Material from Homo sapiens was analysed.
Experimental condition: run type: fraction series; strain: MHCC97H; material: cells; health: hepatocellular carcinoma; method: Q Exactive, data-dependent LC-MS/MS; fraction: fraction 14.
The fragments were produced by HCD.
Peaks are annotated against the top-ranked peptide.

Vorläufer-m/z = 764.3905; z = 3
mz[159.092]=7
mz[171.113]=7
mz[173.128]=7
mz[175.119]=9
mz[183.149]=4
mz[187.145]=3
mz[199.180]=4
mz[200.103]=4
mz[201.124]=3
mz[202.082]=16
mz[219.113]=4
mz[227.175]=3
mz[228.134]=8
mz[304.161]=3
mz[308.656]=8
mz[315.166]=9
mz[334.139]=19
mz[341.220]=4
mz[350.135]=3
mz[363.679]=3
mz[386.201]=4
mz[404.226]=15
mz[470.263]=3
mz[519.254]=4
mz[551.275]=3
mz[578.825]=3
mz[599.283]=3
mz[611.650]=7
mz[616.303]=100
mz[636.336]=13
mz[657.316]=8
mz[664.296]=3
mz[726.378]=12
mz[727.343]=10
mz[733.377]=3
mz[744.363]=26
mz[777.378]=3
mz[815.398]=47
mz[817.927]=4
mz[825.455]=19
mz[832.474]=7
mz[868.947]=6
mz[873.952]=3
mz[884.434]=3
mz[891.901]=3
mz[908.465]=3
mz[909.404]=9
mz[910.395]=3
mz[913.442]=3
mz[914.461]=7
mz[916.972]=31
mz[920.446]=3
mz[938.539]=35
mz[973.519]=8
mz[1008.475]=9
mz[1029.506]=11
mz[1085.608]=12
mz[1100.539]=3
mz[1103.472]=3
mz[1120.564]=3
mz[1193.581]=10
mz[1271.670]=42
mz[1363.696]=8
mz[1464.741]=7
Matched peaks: 616.303 -> y5; 815.398 -> y7; 744.363 -> y6; 334.139 -> internal FAD; 404.226 -> y3; 1029.506 -> y9; 727.343 -> y6-NH3; 175.119 -> y1; 308.656 -> y5(2+); 914.461 -> y8; 519.254 -> y4; 363.679 -> y6-H2O(2+); 1100.539 -> y10; 599.283 -> y5-NH3; 913.442 -> b8-H2O
Peptide matches:
  [Acetyl]-MLIAM[Oxidation]VDVIFADVAQPDQTR 55%
  [Acetyl]-M[Oxidation]LIAMVDVIFADVAQPDQTR 30%
The fragments leave the site open.
Source protein: rRNA 2'-O-methyltransferase fibrillarin (FBL, P22087); Protein's organism: Homo sapiens; Neutral mass: 2290.150 Da